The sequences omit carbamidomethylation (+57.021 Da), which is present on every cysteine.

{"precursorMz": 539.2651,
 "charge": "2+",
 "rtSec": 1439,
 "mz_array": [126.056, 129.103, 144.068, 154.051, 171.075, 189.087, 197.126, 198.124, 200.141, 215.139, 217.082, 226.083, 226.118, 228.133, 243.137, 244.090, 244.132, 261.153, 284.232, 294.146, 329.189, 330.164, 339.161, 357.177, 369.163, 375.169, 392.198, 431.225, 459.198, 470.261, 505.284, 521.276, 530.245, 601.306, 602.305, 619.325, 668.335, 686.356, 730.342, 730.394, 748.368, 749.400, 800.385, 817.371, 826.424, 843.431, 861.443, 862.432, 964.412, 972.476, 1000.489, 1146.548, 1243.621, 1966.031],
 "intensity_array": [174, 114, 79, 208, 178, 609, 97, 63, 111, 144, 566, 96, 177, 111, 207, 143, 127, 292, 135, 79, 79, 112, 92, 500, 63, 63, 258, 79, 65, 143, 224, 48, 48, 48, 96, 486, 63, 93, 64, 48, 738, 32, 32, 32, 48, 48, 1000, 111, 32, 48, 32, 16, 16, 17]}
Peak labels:
129.10 y1-H2O
189.09 a2
200.14 internal NL-CO
217.08 b2
226.08 internal EN-H2O
228.13 internal NL
244.09 internal EN
244.13 y2-NH3
261.15 y2
330.16 b3
357.18 internal LEN
375.17 y3-NH3
392.20 y3
431.23 y7++
470.26 internal LENL
505.28 y4
602.31 y5-NH3
619.33 y5
668.34 b6-H2O
730.34 y6-H2O
748.37 y6
817.37 b7
843.43 y7-H2O
861.44 y7
972.48 y8-H2O
Candidates:
1. SELENLMNK (very strong)
Modified residues: none
Elemental formula: C44H76N12O17S
Calculated monoisotopic mass: 1076.5172 Da
Measured neutral mass: 1076.516 Da
Order not fixed by the main ion series: S1-E2, N8-K9

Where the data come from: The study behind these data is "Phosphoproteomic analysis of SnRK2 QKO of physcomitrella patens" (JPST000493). Cleavage enzyme: trypsin. Mass spectrometer: TripleTOF 5600.